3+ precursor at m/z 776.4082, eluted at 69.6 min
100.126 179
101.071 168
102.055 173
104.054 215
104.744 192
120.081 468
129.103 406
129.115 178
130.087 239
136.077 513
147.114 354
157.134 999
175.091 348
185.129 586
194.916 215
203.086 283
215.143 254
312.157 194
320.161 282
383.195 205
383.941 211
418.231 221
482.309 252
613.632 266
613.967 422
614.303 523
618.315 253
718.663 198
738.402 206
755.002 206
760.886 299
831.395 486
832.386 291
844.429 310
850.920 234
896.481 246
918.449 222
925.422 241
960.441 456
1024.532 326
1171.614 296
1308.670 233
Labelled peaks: y4 = 482.309, y7 +WNN = 896.481, y8 +Q = 1024.532, y9 +F = 1171.614, y10 +H = 1308.670, y13++ +YQT = 850.920, b2 +AL = 185.129, y12-NH3++ = 760.886, b4-H2O = 383.195, a2 = 157.134, imm. Q = 101.071, imm. E = 102.055, imm. F = 120.081, imm. R = 129.115, imm. Y = 136.077
First choice: ALESIIYQTHFQWNNPLPR
Est. probability: 0.90
Also possible: none
Error: +7.3 ppm
Backbone bonds with an ion: 7 of 18
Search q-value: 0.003
Protein: Genetic interactor of prohibitin 5, mitochondrial (GEP5, Q12393)
Organism: Saccharomyces cerevisiae

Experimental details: The sample analysed here came from Saccharomyces cerevisiae. Recorded for this sample: material: mitochondria; genotype: fmp40 deletion; method: Orbitrap Exploris 480, DDA positive mode. Digestion enzyme: trypsin. The fragmentation method was HCD.